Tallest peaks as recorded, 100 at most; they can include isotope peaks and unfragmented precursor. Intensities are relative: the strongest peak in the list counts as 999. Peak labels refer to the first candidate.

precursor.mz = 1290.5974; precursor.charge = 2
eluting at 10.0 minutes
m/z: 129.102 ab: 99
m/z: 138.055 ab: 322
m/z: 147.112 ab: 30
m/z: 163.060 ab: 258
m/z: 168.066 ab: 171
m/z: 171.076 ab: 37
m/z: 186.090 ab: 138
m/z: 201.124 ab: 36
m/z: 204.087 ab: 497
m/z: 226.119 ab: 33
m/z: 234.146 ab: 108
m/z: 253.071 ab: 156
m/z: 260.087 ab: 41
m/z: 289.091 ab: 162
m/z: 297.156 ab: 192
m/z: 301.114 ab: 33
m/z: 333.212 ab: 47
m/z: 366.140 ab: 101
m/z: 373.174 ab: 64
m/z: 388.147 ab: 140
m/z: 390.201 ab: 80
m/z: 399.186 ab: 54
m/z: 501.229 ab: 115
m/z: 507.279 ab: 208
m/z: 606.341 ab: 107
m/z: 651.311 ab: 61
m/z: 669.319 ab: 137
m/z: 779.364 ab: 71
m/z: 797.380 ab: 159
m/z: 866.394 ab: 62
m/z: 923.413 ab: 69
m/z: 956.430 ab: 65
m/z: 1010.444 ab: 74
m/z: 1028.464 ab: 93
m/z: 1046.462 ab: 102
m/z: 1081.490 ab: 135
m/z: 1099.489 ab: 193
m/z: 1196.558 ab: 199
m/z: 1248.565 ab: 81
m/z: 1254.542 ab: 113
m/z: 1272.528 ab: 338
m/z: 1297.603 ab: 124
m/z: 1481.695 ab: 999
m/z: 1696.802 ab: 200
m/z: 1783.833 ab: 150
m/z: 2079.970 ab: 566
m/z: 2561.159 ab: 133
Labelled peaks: 129.102 y1-H2O | 147.112 y1 | 201.124 b2 | 226.119 internal QP | 234.146 y2 | 260.087 internal SGD | 297.156 internal QPA | 301.114 internal GDQ | 333.212 y3 | 373.174 b4 | 388.147 internal SGDQ | 501.229 b5 | 507.279 y5 | 606.341 y6 | 651.311 b7-H2O | 669.319 b7 | 779.364 b8-H2O | 797.380 b8 | 866.394 b9-H2O | 923.413 b10-H2O | 956.430 y20^2 | 1010.444 b11-H2O | 1028.464 b11 | 1081.490 b12-H2O | 1099.489 b12 | 1196.558 b13 | 1297.603 y13 | 1481.695 y15 | 1696.802 y18 | 1783.833 y19 | 2079.970 y22
Rank 1: ISGDQPAQSGSAPSTSASESEVSSVSK
Confidence in the match: 99%
Other candidates: none
Mods: none | Bond coverage: 15 of 26 | Order not fixed by the main ion series: I1-S2, G3-D4, P6-A7, G10-S11, T15-E21

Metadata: The proteins were cleaved with trypsin.